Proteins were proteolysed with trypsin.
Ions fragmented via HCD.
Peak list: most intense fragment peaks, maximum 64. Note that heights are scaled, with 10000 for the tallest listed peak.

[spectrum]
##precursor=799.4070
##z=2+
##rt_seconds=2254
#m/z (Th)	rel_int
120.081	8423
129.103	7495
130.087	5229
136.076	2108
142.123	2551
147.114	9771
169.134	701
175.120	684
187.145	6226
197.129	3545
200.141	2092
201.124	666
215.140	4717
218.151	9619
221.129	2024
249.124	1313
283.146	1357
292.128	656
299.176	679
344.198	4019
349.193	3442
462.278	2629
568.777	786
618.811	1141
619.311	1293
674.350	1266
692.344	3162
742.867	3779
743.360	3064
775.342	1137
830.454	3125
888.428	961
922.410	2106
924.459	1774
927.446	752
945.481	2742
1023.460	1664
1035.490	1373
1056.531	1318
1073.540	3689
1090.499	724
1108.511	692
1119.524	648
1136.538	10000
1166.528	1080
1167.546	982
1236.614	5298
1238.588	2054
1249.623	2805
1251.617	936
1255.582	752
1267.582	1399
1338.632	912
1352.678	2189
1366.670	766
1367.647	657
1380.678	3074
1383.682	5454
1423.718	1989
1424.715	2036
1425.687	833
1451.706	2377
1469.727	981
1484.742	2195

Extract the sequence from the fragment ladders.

Precursor m/z = 799.4070, charge = 2+, neutral mass = 1596.799 Da.

y ions: C-terminus first, starting mass water plus a proton (19.018):
y1 147.114: +128.096 = K
y2 218.151: +71.037 = A
y3 349.193: +131.042 = M
y4 462.278: +113.085 = L/I
y6 674.350: +212.072 = possibly D + P (order not shown)
y7 830.454: +156.104 = R
y8 945.481: +115.027 = D
y9 1073.540: +128.059 = Q
y10 1236.614: +163.074 = Y
y11 1383.682: +147.068 = F
y12 1484.742: +101.060 = T
What remains between the final y ion and the whole peptide (MH+)? 113.06 = L/I

Series: b; read from: N-terminus; start: a proton (1.007):
b2 215.140: +214.133 = possibly L/I + T (order not shown)
b 924.459: +709.319 = an open gap
b 1136.538: +212.079 = possibly D + P (order not shown)
b 1249.623: +113.085 = L/I
b 1380.678: +131.055 = M
b 1451.706: +71.028 = A
(MH+ - H2O) less the final b ion: 128.09 = K

Result: LTFYQDR[212.079 Da]LMAK, incomplete where a mass is shown. Mass does not tell L from I, so L stands for either.

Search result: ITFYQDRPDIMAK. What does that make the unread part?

- PD: calculated 212.080, observed 212.079
The whole peptide comes to 1596.797 Da, against 1596.799 measured.

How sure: 0.99
Interpreted peaks: imm F (120.08) | y1-H2O (129.10) | y1-NH3 (130.09) | imm Y (136.08) | y1 (147.11) | a2 (187.15) | b2-H2O (197.13) | y2-H2O (200.14) | y2-NH3 (201.12) | b2 (215.14) | y2 (218.15) | TF-CO internal (221.13) | TF internal (249.12) | b3-H2O (344.20) | y3 (349.19) | y4 (462.28) | b9++ (568.78) | y10++ (618.81) | y10++ M+1 (619.31) | y6 (674.35) | y11++ (692.34) | y12++ (742.87) | y7 (830.45) | b7 (924.46) | y8 (945.48) | y9-NH3 (1056.53) | y9 (1073.54) | b9-NH3 (1119.52) | b9 (1136.54) | y10 (1236.61) | b10 (1249.62) | a11 (1352.68) | y11-NH3 (1366.67) | b11 (1380.68) | y11 (1383.68) | a12 (1423.72) | a12 M+1 (1424.72) | b12 (1451.71) | y12 (1484.74)